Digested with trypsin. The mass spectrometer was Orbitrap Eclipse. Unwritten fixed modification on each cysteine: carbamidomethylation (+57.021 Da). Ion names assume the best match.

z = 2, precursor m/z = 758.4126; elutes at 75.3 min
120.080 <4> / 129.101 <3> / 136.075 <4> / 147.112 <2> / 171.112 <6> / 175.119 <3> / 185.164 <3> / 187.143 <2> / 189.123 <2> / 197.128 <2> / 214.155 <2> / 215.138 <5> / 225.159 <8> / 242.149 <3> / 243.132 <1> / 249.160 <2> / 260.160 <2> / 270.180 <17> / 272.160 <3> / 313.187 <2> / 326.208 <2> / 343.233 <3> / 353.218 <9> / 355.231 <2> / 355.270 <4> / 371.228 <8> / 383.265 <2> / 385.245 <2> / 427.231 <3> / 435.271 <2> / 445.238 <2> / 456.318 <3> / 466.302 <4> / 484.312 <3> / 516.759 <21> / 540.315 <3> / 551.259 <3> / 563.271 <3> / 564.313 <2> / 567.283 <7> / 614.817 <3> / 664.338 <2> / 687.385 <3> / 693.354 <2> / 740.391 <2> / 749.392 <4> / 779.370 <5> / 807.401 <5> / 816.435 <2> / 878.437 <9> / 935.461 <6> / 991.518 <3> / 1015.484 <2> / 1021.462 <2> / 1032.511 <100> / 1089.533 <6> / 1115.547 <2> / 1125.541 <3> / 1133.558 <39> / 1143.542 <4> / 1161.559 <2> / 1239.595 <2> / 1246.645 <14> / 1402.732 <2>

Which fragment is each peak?
175.119 y1 +R, 435.271 y3 +FL, 564.313 y4 +E, 693.354 y5 +E, 807.401 y6 +N, 935.461 y7 +Q, 1032.511 y8 +P, 516.759 y8²⁺, 1133.558 y9 +T, 567.283 y9²⁺, 1246.645 y10 +I, 1402.732 y12 +GV, 171.112 b2 +IG, 270.180 b3 +V, 383.265 b4 +I, 484.312 b5 +T, 1015.484 y8-NH3, 1115.547 y9-H2O, 614.817 y10-H2O²⁺, 466.302 b5-H2O, 355.270 a4, 456.318 a5, 187.143 internal IT-CO, 197.128 internal IT-H2O, 215.138 internal IT, 371.228 internal GVIT, 120.080 F immonium

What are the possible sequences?
IGVITPQNEEFLR (99%)

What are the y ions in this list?
y1, y3, y4, y5, y6, y7, y8, y9, y10 and y12.

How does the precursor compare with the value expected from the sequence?
+0.9 ppm, based on a calculated m/z of 758.4119.